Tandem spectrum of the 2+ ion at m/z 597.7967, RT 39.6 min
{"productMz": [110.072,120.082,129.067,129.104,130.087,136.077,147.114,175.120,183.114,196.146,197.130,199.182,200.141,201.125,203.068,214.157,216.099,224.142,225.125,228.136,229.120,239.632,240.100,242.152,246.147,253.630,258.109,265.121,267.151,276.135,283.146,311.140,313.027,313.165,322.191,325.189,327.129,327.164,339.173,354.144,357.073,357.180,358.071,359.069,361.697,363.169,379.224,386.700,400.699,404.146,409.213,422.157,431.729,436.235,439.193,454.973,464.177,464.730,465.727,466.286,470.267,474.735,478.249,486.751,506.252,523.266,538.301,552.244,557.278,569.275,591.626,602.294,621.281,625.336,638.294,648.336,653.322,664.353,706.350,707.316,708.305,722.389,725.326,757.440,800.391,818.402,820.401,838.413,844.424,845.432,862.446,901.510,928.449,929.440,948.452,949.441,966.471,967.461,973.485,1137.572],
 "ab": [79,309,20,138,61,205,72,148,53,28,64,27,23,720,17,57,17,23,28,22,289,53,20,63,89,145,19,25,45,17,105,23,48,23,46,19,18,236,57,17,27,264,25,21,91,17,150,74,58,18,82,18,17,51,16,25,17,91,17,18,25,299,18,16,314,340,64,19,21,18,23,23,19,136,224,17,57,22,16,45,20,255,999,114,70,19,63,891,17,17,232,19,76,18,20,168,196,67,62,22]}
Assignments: 175.120 is y(1), 322.191 is y(2), 436.235 is y(3), 523.266 is y(4), 638.294 is y(5), 725.326 is y(6), 363.169 is y(6)^2+, 838.413 is y(7), 966.471 is y(8), 229.120 is b(2), 357.180 is b(3), 470.267 is b(4), 311.140 is y(5)-17^2+, 707.316 is y(6)-18, 708.305 is y(6)-17, 820.401 is y(7)-18, 948.452 is y(8)-18, 949.441 is y(8)-17, 474.735 is y(8)-18^2+, 339.173 is b(3)-18, 201.125 is a(2), 203.068 is int. SD, 214.157 is int. LQ-28, 242.152 is int. LQ, 404.146 is int. SDSN, 120.082 is imm. F
Proposed peptide: DLQLSDSNFR - 0.99
Elemental formula: C50H79N15O19; Precursor mass error: +9.4 ppm; Bonds covered: 8 of 9; Stretches of unproven order: D1-L2

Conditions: The sample derives from Homo sapiens. Fragmentation was carried out by HCD.